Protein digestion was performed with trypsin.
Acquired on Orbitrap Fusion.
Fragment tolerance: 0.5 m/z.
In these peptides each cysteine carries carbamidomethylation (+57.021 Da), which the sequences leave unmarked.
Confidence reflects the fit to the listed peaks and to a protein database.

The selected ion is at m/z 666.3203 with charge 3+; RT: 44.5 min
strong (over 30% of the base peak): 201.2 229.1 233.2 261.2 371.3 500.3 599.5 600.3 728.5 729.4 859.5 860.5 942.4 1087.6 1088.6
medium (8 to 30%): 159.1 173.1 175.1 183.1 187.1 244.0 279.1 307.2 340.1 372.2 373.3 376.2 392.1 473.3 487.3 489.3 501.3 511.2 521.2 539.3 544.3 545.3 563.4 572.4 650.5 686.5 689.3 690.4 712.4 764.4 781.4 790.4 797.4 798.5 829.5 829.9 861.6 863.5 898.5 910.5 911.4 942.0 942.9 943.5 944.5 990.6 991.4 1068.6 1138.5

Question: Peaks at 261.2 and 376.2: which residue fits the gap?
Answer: gap=115.0; residue=aspartate (D); residue mass=115.0

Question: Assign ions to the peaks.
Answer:
m/z 175.1: y1
m/z 233.2: a2
m/z 261.2: b2
m/z 371.3: y3
m/z 372.2: y3 M+1
m/z 376.2: b3
m/z 500.3: y4
m/z 501.3: y4 M+1
m/z 521.2: b4-18
m/z 539.3: b4
m/z 544.3: y9(2+)
m/z 599.5: y5
m/z 600.3: y5 M+1
m/z 728.5: y6
m/z 729.4: y6 M+1
m/z 781.4: b6
m/z 859.5: y7
m/z 860.5: y7 M+1
m/z 910.5: b7
m/z 911.4: b7 M+1
m/z 990.6: y8
m/z 1087.6: y9
m/z 1088.6: y9 M+1
m/z 1138.5: b9

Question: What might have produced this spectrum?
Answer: FIDYLEEPMMEVEPVR (near certain, 99%)

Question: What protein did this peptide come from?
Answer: Copper amine oxidase-like protein (Nmar_0471, A9A181), residues 726 to 741.